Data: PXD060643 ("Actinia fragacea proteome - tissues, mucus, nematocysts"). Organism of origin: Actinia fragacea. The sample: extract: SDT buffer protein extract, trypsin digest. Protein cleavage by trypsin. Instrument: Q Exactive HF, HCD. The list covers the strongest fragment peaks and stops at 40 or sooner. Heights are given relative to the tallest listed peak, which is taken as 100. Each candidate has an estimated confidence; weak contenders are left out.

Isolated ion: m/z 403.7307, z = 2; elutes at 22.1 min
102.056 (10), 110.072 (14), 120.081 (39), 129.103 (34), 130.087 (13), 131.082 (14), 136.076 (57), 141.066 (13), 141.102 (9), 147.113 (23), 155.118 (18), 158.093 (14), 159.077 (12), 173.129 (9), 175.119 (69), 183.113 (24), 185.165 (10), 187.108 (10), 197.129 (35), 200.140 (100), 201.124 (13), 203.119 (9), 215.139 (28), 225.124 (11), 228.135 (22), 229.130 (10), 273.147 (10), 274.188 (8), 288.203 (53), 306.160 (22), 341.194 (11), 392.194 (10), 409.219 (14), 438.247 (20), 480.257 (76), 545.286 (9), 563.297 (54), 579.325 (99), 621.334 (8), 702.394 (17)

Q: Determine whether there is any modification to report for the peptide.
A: No, there is none to report.

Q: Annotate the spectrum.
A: 175.119 = y1 +R, 409.219 = y3 +YA, 480.257 = y4 +A, 579.325 = y5 +V, 228.135 = b2 +NL, 158.093 = y1-NH3, 229.130 = y2-NH3, 392.194 = y3-NH3, 200.140 = a2, 136.076 = Imm-Y

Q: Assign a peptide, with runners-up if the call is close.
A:
1) NLVAYAR (0.95)

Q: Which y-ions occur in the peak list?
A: y1, y3, y4 and y5.